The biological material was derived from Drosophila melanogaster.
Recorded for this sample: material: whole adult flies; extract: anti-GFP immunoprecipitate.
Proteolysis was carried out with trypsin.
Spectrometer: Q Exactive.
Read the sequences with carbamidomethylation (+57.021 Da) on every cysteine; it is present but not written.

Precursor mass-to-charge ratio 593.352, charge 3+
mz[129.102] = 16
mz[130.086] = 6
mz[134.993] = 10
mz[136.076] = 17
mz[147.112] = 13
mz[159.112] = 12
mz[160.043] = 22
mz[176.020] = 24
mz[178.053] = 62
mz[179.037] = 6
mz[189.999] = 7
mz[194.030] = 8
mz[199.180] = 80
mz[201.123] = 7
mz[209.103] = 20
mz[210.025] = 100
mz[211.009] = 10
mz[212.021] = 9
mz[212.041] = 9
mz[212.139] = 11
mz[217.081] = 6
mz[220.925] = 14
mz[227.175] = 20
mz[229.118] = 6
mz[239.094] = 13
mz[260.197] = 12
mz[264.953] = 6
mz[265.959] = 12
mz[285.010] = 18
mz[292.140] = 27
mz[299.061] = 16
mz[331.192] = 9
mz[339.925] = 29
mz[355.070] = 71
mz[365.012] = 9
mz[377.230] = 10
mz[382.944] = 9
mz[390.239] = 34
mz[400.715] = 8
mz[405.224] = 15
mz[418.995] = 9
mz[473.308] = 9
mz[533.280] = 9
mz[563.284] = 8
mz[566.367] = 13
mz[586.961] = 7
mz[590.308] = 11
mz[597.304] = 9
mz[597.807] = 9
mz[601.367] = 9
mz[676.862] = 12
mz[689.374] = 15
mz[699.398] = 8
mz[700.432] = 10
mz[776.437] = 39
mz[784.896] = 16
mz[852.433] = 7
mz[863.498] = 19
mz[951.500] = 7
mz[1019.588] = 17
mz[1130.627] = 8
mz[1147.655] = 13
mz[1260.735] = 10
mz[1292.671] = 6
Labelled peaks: 147.112 = y1, 260.197 = y2, 473.308 = y4, 601.367 = y5, 700.432 = y6, 863.498 = y7, 1019.588 = y9, 1147.655 = y10, 1260.735 = y11, 699.398 = y12^2, 776.437 = y14^2, 227.175 = b2, 129.102 = y1-H2O, 130.086 = y1-NH3, 1130.627 = y10-NH3, 199.180 = a2, 292.140 = internal-PGH, 405.224 = internal-LPGH, 533.280 = internal-PGHIQ, 590.308 = internal-PGHIQG, 136.076 = immonium Y
Hits:
#1 LLPGHIQGVYVQNVIK - 0.99
Modified residues: none | Share of listed intensity explained: 34% | Backbone bonds with an ion: 11 of 15 | Precursor neutral mass: 1777.034 Da | Stretches of unproven order: P3-G4, G8-V9, N13-V14